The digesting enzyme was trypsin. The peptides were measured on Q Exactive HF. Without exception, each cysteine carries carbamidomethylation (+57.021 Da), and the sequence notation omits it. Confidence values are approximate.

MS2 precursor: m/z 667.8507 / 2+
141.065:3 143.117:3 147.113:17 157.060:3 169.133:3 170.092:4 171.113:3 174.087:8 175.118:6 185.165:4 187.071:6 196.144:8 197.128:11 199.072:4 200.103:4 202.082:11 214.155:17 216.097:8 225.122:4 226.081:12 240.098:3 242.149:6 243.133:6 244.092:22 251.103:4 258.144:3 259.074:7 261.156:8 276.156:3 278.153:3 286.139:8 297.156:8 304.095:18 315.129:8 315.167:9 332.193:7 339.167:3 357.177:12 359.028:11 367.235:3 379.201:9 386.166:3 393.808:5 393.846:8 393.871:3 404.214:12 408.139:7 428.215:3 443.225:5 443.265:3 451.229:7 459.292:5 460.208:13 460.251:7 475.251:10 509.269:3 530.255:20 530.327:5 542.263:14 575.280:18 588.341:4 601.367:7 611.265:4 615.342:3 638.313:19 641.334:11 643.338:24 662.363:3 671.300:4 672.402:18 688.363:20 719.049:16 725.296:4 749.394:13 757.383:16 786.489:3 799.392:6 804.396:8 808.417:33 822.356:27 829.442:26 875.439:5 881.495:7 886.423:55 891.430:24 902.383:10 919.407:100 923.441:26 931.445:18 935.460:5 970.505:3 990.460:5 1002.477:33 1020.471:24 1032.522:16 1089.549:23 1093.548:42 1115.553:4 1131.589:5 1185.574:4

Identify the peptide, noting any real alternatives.
QLGLDGLYAGAEK
Confidence: confident

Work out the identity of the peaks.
{"147.113": "y1+", "214.155": "a2+", "225.122": "b2-NH3+", "242.149": "b2+", "258.144": "y2-H2O+", "276.156": "y2+", "404.214": "y4+", "475.251": "y5+", "509.269": "b5-H2O+", "638.313": "y6+", "808.417": "y8+", "923.441": "y9+", "970.505": "b10-H2O+", "1093.548": "y11+"}
Further peaks fit a co-eluting peptide: KQSDAINELADQLDQANK [z=3] - y2+ 261.156, y3+ 332.193, y4+ 460.251, b5+ 530.255, y5+ 575.280, b6+ 643.338, y6+ 688.363, b7+ 757.383, b8+ 886.423, y8+ 931.445, y9+ 1002.477, b11+ 1185.574